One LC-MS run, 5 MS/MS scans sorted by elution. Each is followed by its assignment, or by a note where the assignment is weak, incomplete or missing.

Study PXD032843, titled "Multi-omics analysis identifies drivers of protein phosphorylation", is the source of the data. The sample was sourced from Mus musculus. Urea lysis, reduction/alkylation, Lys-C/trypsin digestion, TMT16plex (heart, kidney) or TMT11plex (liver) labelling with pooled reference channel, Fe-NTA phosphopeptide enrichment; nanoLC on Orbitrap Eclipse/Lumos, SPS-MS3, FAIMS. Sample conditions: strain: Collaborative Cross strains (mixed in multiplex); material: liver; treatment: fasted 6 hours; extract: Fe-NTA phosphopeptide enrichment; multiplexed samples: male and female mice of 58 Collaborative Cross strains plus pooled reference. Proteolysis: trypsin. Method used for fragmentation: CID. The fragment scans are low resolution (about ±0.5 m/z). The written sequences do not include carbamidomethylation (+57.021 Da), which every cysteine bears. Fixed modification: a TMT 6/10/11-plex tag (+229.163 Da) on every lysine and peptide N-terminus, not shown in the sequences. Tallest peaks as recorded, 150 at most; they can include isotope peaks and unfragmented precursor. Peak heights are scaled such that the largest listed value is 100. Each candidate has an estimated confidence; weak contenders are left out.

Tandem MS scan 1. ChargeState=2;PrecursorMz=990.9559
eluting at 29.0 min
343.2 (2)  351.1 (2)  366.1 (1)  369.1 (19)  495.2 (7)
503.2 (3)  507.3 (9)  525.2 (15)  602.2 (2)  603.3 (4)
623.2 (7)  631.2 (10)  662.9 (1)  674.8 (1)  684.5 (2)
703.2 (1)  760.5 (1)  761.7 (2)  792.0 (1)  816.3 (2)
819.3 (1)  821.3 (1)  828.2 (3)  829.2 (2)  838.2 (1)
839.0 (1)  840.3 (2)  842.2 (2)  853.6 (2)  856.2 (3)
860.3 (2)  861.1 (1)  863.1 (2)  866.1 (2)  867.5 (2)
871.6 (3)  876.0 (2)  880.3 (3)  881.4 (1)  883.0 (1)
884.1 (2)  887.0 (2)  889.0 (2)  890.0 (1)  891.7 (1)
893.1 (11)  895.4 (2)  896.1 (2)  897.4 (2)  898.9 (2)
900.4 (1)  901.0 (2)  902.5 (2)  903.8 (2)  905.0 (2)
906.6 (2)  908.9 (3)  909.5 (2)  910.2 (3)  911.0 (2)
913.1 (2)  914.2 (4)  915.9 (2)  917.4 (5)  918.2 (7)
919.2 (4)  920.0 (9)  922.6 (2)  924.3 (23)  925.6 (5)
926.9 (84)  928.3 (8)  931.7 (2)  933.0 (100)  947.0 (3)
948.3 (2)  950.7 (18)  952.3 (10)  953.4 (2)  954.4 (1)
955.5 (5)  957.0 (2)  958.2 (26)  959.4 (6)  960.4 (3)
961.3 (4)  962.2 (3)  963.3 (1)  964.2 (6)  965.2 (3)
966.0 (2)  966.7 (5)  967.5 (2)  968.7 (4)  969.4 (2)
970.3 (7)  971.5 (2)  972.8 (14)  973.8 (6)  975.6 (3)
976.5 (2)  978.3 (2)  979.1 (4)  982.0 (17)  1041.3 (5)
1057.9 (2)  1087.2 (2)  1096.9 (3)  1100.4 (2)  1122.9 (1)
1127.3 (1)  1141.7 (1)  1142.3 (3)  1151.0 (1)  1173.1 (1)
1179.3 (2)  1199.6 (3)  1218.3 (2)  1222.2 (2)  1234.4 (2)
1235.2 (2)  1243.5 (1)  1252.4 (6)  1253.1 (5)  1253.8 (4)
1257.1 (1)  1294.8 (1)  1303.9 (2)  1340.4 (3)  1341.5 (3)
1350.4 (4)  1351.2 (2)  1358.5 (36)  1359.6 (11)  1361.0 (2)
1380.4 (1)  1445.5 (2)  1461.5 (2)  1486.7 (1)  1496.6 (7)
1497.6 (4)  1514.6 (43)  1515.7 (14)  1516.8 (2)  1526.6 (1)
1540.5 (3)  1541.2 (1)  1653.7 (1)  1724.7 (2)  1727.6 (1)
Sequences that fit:
* LCQPQNATTDSS[Phospho]PPR, probability 0.98
What each peak is:
343.2 → b1
369.1 → y3
503.2 → b2
525.2 → y5-98
603.3 → a3
623.2 → y5
631.2 → b3
952.3 → b6-18
970.3 → b6
982.0 → parent-18^2
1041.3 → b7
1252.4 → y12-98
1350.4 → y12
1358.5 → b10
1359.6 → b10 M+1
1445.5 → b11
1461.5 → y13-17
1514.6 → b12-98
1515.7 → b12-98 M+1
1540.5 → y14-98

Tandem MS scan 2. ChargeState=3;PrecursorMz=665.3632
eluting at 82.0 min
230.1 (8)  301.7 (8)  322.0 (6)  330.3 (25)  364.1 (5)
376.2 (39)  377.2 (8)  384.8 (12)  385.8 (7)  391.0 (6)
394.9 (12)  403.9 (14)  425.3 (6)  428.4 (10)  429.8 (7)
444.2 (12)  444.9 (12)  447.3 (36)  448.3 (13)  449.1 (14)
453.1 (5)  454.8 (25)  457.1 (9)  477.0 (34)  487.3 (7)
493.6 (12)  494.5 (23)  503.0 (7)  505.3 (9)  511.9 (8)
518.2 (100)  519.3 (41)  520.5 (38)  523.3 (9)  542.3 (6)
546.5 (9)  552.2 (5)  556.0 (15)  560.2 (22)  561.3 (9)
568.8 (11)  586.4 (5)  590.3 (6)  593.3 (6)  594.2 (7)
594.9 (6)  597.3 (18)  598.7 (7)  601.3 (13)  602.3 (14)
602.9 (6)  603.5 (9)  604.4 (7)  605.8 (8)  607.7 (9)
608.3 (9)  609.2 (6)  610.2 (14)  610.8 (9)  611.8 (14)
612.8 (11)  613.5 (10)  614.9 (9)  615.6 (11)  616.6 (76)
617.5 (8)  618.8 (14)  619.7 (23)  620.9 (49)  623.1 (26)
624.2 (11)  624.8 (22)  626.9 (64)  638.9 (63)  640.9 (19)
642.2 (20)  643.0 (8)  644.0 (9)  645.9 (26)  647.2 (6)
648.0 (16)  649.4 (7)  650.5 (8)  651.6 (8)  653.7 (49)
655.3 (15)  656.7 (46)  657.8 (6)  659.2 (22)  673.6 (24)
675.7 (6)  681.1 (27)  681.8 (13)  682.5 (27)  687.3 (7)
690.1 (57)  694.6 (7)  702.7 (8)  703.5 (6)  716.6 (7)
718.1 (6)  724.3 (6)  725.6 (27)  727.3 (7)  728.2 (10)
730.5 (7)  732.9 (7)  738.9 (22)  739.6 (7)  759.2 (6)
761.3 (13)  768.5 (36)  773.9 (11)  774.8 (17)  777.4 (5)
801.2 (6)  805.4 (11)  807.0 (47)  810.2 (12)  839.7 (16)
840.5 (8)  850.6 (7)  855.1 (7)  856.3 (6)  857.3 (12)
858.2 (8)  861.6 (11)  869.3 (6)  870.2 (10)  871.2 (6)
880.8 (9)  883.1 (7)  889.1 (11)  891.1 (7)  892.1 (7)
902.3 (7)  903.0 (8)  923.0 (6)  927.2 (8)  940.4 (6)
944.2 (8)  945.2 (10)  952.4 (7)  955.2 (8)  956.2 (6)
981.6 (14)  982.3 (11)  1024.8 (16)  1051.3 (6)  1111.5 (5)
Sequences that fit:
* SSSS[Phospho]LLASPSHIAAK, probability 0.40
* SSS[Phospho]SLLASPSHIAAK, probability 0.35
* SS[Phospho]SSLLASPSHIAAK, probability 0.15
Same sequence; the site is what is uncertain.
What each peak is under the best match:
376.2 → y1 or a2
447.3 → y2
448.3 → y2 M+1
477.0 → y7^2
518.2 → y3
519.3 → y3 M+1
556.0 → y9^2
560.2 → b4-98 or y14^3
682.5 → b11^2
690.1 → b12-98^2
725.6 → b13-98^2
738.9 → b12^2
768.5 → y5
952.4 → y7

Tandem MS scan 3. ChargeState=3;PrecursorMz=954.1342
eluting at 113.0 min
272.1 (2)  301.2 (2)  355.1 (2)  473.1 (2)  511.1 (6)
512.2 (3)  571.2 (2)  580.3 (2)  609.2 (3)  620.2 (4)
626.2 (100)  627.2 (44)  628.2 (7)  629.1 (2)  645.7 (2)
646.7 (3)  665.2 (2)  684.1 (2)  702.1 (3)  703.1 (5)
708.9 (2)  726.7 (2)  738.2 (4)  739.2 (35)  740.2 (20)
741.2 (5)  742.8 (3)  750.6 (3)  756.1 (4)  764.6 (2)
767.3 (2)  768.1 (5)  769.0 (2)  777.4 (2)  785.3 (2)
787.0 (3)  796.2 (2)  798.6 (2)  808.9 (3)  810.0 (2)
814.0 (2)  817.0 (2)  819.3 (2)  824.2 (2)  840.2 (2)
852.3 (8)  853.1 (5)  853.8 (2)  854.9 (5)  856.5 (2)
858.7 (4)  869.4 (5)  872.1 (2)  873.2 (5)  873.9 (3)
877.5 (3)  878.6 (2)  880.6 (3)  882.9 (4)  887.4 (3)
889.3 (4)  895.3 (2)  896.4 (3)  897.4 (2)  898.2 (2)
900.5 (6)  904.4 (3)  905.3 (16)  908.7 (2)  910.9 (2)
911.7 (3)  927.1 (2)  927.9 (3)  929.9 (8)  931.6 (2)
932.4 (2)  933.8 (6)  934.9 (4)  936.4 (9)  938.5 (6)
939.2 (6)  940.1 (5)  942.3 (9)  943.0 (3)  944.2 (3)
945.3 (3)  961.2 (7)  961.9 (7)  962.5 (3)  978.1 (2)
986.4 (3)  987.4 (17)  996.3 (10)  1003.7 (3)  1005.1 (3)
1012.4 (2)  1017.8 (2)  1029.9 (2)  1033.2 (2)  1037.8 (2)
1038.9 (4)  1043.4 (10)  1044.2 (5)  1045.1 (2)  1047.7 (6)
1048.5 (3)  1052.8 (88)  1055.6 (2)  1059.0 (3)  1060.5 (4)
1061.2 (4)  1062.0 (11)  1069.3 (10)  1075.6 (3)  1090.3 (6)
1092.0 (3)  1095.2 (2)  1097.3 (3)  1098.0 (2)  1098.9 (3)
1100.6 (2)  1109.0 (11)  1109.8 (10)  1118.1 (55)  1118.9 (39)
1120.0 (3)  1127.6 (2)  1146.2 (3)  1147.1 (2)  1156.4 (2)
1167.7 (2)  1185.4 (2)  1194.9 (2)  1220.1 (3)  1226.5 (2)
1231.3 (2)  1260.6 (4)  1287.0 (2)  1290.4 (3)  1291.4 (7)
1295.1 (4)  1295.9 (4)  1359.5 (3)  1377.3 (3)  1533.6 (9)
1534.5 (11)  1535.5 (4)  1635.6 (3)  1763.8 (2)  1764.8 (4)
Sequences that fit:
* APLS[Phospho]PEGEEASGVTEGTSILPQEPR, probability 0.98
What each peak is:
301.2 → b1
580.3 → b4-98
626.2 → y5
627.2 → y5 M+1
739.2 → y6
740.2 → y6 M+1
852.3 → y7
853.1 → y7 M+1
904.4 → b6
996.3 → b18-18^2 or b18-17^2
1043.4 → y20^2
1052.8 → b19-18^2
1062.0 → b19^2
1069.3 → b20-98^2
1090.3 → b8
1109.0 → b20-18^2
1118.1 → b20^2
1226.5 → y11
1290.4 → b10
1377.3 → b11
1533.6 → b13
1534.5 → b13 M+1
1763.8 → b15

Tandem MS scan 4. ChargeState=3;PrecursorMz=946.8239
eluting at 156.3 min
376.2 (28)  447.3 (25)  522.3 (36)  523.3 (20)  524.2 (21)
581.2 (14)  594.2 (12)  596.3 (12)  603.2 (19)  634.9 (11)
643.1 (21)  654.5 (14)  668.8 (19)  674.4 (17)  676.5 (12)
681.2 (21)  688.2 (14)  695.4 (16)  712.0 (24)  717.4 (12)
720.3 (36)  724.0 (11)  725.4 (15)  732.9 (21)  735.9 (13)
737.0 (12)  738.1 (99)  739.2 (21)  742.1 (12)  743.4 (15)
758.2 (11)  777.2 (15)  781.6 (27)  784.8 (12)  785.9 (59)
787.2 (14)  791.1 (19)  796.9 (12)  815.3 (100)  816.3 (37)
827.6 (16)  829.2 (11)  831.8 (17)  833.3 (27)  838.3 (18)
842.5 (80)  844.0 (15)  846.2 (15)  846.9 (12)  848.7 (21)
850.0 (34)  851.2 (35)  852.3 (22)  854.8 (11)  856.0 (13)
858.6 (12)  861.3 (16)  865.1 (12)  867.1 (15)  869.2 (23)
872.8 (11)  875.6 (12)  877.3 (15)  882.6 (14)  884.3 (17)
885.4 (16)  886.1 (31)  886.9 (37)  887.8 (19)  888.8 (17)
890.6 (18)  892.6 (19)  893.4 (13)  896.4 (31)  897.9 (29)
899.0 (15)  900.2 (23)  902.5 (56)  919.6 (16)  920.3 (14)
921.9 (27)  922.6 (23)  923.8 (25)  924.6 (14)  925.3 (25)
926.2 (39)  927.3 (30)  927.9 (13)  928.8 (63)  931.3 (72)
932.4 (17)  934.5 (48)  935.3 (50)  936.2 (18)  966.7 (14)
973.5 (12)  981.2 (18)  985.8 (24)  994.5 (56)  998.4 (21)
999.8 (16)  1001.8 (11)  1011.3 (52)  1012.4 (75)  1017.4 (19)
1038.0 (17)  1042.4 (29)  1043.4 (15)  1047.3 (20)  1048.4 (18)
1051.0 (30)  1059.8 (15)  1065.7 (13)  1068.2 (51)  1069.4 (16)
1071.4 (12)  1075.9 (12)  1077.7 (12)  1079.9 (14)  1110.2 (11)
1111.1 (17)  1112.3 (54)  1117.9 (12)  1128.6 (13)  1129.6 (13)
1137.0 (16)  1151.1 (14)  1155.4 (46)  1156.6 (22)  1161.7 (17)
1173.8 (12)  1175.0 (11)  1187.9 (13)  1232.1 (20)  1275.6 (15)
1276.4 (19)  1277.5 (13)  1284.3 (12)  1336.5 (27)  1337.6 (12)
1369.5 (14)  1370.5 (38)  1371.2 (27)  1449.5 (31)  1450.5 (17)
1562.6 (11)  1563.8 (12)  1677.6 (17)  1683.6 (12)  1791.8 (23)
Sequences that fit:
* QWVDQSS[Phospho]PVLLDNPVLGSM[Oxidation]AK, probability 0.80
* QWVDQS[Phospho]SPVLLDNPVLGSM[Oxidation]AK, probability 0.15
Same sequence; the site is what is uncertain.
What each peak is under the best match:
376.2 → y1
447.3 → y2
594.2 → y3
643.1 → b3
681.2 → y4
695.4 → y11^2
725.4 → b10^2
732.9 → b11-98^2
738.1 → y5
739.2 → y5 M+1
758.2 → b4
850.0 → y14^2
851.2 → y6
852.3 → y6 M+1
886.1 → b5
896.4 → b13^2
994.5 → b15^2
1001.8 → b16-98^2
1047.3 → y8
1051.0 → b16^2
1232.1 → b20^2 or y20-18^2
1276.4 → y10
1277.5 → y10 M+1
1336.5 → b9
1337.6 → b9 M+1
1449.5 → b10
1450.5 → b10 M+1
1562.6 → b11
1677.6 → b12
1791.8 → b13

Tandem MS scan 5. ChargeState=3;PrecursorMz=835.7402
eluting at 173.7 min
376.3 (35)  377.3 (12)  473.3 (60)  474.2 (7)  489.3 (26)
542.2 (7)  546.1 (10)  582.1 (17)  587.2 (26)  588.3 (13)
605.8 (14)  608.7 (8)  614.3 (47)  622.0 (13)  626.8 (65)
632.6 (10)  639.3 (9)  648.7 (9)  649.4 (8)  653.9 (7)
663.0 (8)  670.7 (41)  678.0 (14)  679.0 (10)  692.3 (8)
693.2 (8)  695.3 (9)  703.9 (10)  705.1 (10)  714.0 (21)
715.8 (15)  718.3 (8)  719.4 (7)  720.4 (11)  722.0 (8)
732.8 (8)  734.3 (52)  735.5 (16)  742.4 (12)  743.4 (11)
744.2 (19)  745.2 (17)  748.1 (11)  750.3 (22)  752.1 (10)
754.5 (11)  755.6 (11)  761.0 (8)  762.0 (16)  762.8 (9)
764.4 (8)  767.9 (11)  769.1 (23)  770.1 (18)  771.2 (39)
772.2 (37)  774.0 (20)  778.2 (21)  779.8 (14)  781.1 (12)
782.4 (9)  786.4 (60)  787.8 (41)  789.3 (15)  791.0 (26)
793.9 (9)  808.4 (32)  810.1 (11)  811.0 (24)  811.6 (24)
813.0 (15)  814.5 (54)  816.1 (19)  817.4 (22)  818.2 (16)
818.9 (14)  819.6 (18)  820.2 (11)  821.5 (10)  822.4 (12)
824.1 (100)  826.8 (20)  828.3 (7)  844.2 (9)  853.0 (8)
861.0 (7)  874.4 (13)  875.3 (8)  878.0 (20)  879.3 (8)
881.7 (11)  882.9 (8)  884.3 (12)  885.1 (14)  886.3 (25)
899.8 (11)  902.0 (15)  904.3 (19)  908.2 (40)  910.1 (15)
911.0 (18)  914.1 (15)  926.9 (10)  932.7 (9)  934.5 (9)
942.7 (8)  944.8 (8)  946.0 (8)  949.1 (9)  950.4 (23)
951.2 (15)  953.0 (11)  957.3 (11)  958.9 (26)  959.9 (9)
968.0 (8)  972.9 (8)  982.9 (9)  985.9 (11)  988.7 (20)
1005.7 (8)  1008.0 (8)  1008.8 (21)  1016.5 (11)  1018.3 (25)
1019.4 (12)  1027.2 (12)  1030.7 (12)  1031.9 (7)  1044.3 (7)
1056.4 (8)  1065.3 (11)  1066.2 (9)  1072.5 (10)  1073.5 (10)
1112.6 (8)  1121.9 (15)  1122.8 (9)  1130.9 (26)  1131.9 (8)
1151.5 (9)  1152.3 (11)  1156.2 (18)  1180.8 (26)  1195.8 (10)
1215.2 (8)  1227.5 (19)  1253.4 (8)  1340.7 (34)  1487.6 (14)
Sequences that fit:
* GDSET[Phospho]DLEALFNAVM[Oxidation]NPK, probability 0.50
* GDS[Phospho]ETDLEALFNAVM[Oxidation]NPK, probability 0.45
Same sequence; the site is what is uncertain.
What each peak is under the best match:
376.3 → y1
377.3 → y1 M+1
473.3 → y2
474.2 → y2 M+1
489.3 → b3
587.2 → y3
588.3 → y3 M+1
614.3 → b9^2
670.7 → b10^2
734.3 → y4
787.8 → b13-98^2
904.3 → y6
911.0 → b15-98^2
944.8 → y14^2
968.0 → b16-98^2
1018.3 → y7
1019.4 → y7 M+1
1227.5 → b9
1340.7 → b10
1487.6 → b11